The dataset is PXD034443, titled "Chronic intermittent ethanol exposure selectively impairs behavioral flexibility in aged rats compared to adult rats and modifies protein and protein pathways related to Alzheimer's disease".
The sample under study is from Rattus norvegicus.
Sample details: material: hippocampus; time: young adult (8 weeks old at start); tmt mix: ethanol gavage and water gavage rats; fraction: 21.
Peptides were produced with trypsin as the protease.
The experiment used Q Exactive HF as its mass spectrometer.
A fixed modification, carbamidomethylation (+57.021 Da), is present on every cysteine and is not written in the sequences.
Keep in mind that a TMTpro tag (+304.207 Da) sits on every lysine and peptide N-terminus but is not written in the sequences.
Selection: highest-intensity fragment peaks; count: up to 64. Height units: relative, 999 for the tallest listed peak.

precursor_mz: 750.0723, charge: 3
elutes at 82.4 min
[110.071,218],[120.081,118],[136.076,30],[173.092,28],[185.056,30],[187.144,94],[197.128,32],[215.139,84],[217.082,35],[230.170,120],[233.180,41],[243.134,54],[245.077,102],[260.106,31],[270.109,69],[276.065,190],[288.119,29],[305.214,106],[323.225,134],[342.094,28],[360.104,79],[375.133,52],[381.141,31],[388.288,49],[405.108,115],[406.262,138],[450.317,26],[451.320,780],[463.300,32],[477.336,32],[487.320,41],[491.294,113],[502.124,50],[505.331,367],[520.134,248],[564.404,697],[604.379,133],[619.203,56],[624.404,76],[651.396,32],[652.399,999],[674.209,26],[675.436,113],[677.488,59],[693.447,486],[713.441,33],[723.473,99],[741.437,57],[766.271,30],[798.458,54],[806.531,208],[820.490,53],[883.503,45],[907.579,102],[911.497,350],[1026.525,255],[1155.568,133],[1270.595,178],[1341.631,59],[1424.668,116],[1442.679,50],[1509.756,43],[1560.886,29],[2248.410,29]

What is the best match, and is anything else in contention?
TVFVCDEDATLELK (0.99)

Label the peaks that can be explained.
120.081  imm F
173.092  int AT
187.144  int TL-CO
197.128  int TL-H2O
215.139  int TL
217.082  int DE-CO
243.134  int LE
245.077  int DE
260.106  int VC
270.109  int DAT-H2O
276.065  int CD
288.119  int DAT
305.214  intact tag
342.094  int DED-H2O
360.104  int DED
375.133  int VCD
405.108  int CDE
406.262  b1
451.320  y1
477.336  a2
487.320  b2-H2O
505.331  b2
520.134  int CDED
564.404  y2
624.404  a3
652.399  b3
675.436  y3-H2O
693.447  y3
806.531  y4
883.503  a5
907.579  y5
911.497  b5
1026.525  b6
1155.568  b7
1270.595  b8
1341.631  b9
1424.668  b10-H2O
1442.679  b10